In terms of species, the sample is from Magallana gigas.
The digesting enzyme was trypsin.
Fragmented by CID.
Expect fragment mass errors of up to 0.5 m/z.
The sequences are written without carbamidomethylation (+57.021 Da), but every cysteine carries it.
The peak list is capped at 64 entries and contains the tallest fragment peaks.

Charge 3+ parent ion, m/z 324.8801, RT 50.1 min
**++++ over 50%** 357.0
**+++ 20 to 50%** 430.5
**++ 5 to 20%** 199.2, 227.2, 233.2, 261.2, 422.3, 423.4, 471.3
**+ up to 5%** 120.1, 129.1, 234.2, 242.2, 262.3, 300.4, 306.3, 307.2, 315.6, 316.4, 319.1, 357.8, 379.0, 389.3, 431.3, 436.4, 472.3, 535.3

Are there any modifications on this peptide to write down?
None.

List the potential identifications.
#1 LFLKPNLK, very strong

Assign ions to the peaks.
mz,ion
357.0,y6(2+)
430.5,y7(2+)
233.2,a2
261.2,b2
471.3,y4
129.1,y1-H2O
242.2,y2-H2O
472.3,y4+i

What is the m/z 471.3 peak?
m/z 471.3 is assigned as y4, that is, the last 4 residues (PNLK), charge 1+.

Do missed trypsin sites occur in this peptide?
No missed sites.